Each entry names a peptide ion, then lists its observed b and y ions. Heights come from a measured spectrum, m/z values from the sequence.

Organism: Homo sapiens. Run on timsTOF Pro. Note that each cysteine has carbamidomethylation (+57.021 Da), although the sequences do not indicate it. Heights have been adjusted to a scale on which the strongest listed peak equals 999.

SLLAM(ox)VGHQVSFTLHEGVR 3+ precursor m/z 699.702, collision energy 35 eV
274.187,631(y2) 299.159,386(y5^2+) 314.207,564(b3) 331.209,962(y3) 385.245,545(b4) 406.225,441(y7^2+)
460.251,521(y4) 477.247,999(b9^2+) 479.759,460(y8^2+) 523.275,779(y9^2+) 532.280,257(b5) 570.298,490(b11^2+)
597.310,815(y5) 631.348,343(b6) 636.838,288(y11^2+) 694.356,386(b13^2+) 705.368,337(y12^2+) 710.394,245(y6)
733.879,723(y13^2+) 783.413,392(y14^2+) 811.442,588(y7) 819.427,159(b15^2+) 825.429,337(b8) 856.930,313(y15^2+)
883.948,245(b16^2+) 892.449,686(y16^2+) 948.991,711(y17^2+) 953.487,61(b9) 958.510,67(y8) 1045.542,141(y9)
1052.556,208(b10) 1144.611,221(y10) 1272.670,74(y11) 1409.728,61(y12)

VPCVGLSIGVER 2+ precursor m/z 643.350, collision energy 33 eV
456.228,690(b4) 460.251,345(y4) 573.336,701(y5) 626.333,678(b6) 660.367,606(y6) 713.365,630(b7)
826.449,416(b8) 830.473,904(y8) 929.541,999(y9) 1089.572,262(y10) 1186.625,250(y11)

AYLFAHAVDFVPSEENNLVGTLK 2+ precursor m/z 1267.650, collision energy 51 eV
260.197,753(y2) 361.245,594(y3) 418.266,999(y4) 495.260,652(b4) 517.334,912(y5) 566.297,579(b5)
630.419,680(y6) 703.356,825(b6) 744.461,970(y7) 774.393,724(b7) 858.504,478(y8) 873.462,420(b8)
988.489,680(b9) 1135.557,782(b10) 1234.625,652(b11) 1300.674,159(y12)

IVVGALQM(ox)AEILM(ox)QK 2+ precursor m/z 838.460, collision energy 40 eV
213.160,430(b2) 275.171,275(y2) 312.228,323(b3) 369.250,483(b4) 422.207,999(y3) 440.287,545(b5)
535.291,618(y4) 553.371,164(b6) 648.375,396(y5) 681.429,348(b7) 777.417,319(y6) 828.465,270(b8)
848.455,473(y7) 899.502,111(b9) 995.490,415(y8) 1028.545,174(b10) 1123.549,415(y9) 1141.629,246(b11)
1236.633,159(y10) 1254.713,309(b12) 1307.670,125(y11) 1364.691,48(y12) 1401.748,270(b13) 1463.760,111(y13)

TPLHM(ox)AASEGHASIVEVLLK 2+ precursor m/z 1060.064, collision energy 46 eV
312.192,855(b3) 373.281,631(y3) 449.251,946(b4) 472.349,999(y4) 596.286,579(b5) 601.392,197(y5)
667.323,473(b6) 700.460,618(y6) 738.360,618(b7) 813.544,473(y7) 825.392,999(b8) 900.576,171(y8)
954.435,434(b9) 1011.456,302(b10) 1108.672,381(y10) 1148.515,631(b11) 1165.694,736(y11)

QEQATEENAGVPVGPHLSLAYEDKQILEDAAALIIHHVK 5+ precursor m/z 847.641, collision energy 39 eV
246.181,520(y2) 383.240,469(y3) 386.167,265(b3) 457.204,571(b4) 520.299,918(y4) 536.835,999(y10^2+)
558.252,265(b5) 633.383,662(y5) 658.870,520(y12^2+) 687.294,489(b6) 746.467,489(y6) 771.954,581(y14^2+)
816.337,459(b7) 859.551,336(y7) 900.031,560(y16^2+) 930.380,449(b8) 930.588,775(y8) 1001.625,489(y9)
1058.438,428(b10) 1072.663,408(y10) 1103.597,530(y19^2+) 1139.115,428(y20^2+) 1161.056,449(b22^2+) 1187.690,357(y11)
1254.560,398(b12) 1295.716,255(y23^2+) 1316.732,122(y12) 1539.343,662(y28^2+)

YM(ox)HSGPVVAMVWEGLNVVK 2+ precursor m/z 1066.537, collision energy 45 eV
345.250,999(y3) 448.165,557(b3) 459.293,728(y4) 535.197,828(b4) 592.218,814(b5) 629.398,614(y6)
788.340,557(b7) 887.408,542(b8) 944.520,143(y8) 958.445,657(b9) 1043.588,557(y9) 1089.486,342(b10)
1174.629,200(y10) 1188.554,400(b11) 1245.666,157(y11) 1597.877,799(y15)

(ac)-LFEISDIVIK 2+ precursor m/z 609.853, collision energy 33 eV
260.197,558(y2) 303.170,589(b2) 359.265,387(y3) 432.213,790(b3) 472.349,511(y4) 545.297,108(b4)
587.376,418(y5) 632.329,232(b5) 674.408,449(y6) 747.356,170(b6) 787.492,550(y7) 916.535,999(y8)
959.508,604(b8) 1063.603,77(y9)

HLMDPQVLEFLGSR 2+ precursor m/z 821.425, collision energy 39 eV
251.150,927(b2) 319.172,198(y3) 382.191,526(b3) 432.257,140(y4) 497.218,999(b4) 579.325,227(y5)
708.367,193(y6) 722.329,140(b6) 821.397,338(b7) 821.452,333(y7) 920.520,217(y8) 934.482,159(b8)
1048.579,261(y9) 1063.524,285(b9) 1145.631,290(y10) 1260.658,265(y11) 1323.677,212(b11) 1391.699,212(y12)